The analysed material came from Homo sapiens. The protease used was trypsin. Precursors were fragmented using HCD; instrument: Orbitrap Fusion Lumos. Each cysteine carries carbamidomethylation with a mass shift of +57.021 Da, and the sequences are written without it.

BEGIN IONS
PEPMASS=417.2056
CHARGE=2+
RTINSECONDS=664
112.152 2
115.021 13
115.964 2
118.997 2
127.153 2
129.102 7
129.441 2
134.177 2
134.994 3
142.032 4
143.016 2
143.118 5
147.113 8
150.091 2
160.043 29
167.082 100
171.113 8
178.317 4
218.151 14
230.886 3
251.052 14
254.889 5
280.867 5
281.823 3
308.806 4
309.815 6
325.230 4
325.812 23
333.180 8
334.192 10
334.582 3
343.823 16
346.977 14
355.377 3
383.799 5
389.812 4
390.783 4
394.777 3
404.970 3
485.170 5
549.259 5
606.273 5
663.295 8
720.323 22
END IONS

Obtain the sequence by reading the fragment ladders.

Taking the precursor at m/z 417.2056 with its charge of 2+, we get a neutral mass of 832.397 Da.

y ions: C-terminus first, starting mass water plus a proton (19.018):
y1 147.113: +128.095 = K
y2 218.151: +71.038 = A
y3 333.180: +115.029 = D
y5 549.259: +216.079 = possibly D + T, or E + S
y6 606.273: +57.014 = G
y7 663.295: +57.022 = G
y8 720.323: +57.028 = G
Taking the last y ion from MH+ leaves 113.08 = L/I

From these steps alone: LGGG{216.079}DAK. L is written for L/I.

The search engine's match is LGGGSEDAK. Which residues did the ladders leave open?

216.079 Da is SE, whose residues add up to 216.075.
Total: 832.393 Da calculated, 832.397 Da from the precursor.

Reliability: 0.99
Fragment matches:
m/z 147.113: y1
m/z 218.151: y2
m/z 333.180: y3
m/z 549.259: y5
m/z 606.273: y6
m/z 663.295: y7
m/z 720.323: y8
m/z 171.113: b2
m/z 129.102: y1-H2O
m/z 143.118: a2